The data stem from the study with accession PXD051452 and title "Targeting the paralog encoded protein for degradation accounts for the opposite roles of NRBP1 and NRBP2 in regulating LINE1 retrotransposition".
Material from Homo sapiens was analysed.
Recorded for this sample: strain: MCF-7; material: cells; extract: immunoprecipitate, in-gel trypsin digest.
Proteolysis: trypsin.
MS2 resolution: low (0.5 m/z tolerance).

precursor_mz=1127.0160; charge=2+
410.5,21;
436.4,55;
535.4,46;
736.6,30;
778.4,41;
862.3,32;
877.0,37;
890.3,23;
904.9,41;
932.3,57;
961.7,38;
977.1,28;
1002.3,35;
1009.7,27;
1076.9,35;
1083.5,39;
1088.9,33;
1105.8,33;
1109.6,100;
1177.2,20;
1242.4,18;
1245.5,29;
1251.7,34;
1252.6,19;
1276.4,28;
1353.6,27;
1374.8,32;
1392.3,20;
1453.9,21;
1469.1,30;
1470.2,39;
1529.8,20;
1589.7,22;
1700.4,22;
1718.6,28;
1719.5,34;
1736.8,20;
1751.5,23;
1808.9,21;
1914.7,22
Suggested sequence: [+26.0157]-AM[+15.9949]LSGPGQFAENETNEVNFR
Conf.: speculative, 35%
Fragment annotation:
410.5,21 (none);
436.4,55 (y3);
535.4,46 (y4);
736.6,30 (none);
778.4,41 (y6);
862.3,32 (none);
877.0,37 (none);
890.3,23 (none);
904.9,41 (y16^2);
932.3,57 (none);
961.7,38 (none);
977.1,28 (none);
1002.3,35 (none);
1009.7,27 (none);
1076.9,35 (none);
1083.5,39 (none);
1088.9,33 (none);
1105.8,33 (none);
1109.6,100 (none);
1177.2,20 (none);
1242.4,18 (none);
1245.5,29 (b12);
1251.7,34 (y10);
1252.6,19 (y10 isotope);
1276.4,28 (none);
1353.6,27 (none);
1374.8,32 (b13);
1392.3,20 (none);
1453.9,21 (none);
1469.1,30 (none);
1470.2,39 (none);
1529.8,20 (none);
1589.7,22 (b15);
1700.4,22 (none);
1718.6,28 (b16);
1719.5,34 (b16 isotope);
1736.8,20 (none);
1751.5,23 (none);
1808.9,21 (y16);
1914.7,22 (b18-NH3)